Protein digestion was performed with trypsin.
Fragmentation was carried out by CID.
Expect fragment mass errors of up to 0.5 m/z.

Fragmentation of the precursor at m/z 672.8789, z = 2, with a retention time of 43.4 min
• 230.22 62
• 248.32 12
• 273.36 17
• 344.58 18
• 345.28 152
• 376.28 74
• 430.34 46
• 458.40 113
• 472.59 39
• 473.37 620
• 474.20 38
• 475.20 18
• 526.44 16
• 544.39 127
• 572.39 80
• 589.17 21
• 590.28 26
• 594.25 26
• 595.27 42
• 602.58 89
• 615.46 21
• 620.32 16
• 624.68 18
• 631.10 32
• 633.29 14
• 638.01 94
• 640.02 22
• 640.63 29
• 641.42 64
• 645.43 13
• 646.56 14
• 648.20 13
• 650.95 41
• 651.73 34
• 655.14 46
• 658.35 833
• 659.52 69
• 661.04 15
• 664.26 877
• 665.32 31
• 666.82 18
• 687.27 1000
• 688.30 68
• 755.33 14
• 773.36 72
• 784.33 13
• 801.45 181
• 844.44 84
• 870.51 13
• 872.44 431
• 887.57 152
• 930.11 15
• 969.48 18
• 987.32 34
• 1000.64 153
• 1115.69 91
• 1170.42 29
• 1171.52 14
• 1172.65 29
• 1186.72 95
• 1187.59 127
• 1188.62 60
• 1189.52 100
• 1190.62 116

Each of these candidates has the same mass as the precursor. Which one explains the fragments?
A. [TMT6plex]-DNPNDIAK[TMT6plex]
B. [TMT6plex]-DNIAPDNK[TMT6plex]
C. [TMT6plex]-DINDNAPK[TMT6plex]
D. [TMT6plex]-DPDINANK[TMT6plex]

Candidate C, [TMT6plex]-DINDNAPK[TMT6plex].

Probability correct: 0.99
Matched peaks: 376.28: y1, 473.37: y2, 658.35: y4, 887.57: y6, 1000.64: y7, 345.28: b1, 458.40: b2, 572.39: b3, 687.27: b4, 801.45: b5, 872.44: b6, 969.48: b7, 641.42: y4-NH3, 430.34: a2, 844.44: a6, 544.39: y3 or a3, 664.26: prec-H2O(2+), 474.20: y2 M+1, 659.52: y4 M+1, 688.30: b4 M+1